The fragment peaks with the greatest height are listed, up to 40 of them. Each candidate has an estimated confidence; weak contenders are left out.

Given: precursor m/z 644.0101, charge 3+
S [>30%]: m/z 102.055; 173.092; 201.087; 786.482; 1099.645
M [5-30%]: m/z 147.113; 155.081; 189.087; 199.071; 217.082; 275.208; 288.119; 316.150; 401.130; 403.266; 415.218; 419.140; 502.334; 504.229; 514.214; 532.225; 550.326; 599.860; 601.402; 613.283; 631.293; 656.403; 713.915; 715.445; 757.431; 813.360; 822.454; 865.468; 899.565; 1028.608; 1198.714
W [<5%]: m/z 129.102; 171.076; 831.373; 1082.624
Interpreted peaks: 147.113 = y1 +K, 275.208 = y2 +K, 403.266 = y3 +Q, 502.334 = y4 +V, 601.402 = y5 +V, 715.445 = y6 +N, 786.482 = y7 +A, 899.565 = y8 +I, 1028.608 = y9 +E, 1099.645 = y10 +A, 550.326 = y10^2, 1198.714 = y11 +V, 599.860 = y11^2, 656.403 = y12^2 +L, 713.915 = y13^2 +D, 757.431 = y14^2 +S, 865.468 = y16^2 +SE, 201.087 = b2 +AE, 288.119 = b3 +S, 831.373 = b8, 129.102 = y1-18, 1082.624 = y10-17, 813.360 = b8-18, 173.092 = a2, 189.087 = int. ES-28, 199.071 = int. ES-18, 217.082 = int. ES, 316.150 = int. SDL, 415.218 = int. SDLV, 419.140 = int. SESD, 102.055 = E immonium
Ranking:
#1 AESESDLVAEIANVVQKK - 99%
Modifications: none
Molecular formula: C82H140N22O31
Mass error: +1.5 ppm
Bonds covered: 16 of 17
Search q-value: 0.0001
Species: Homo sapiens
Observed mass: 1929.008 Da
Residues the ladder does not order: A1-E2

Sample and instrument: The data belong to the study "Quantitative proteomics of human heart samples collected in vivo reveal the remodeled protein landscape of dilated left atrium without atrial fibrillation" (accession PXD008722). Biological source: Homo sapiens. Experimental condition: material: right atrium biopsy; clinical group: mitral valve regurgitation; fraction: 8. The digesting enzyme was trypsin. Fragmentation: HCD; instrument: Q Exactive.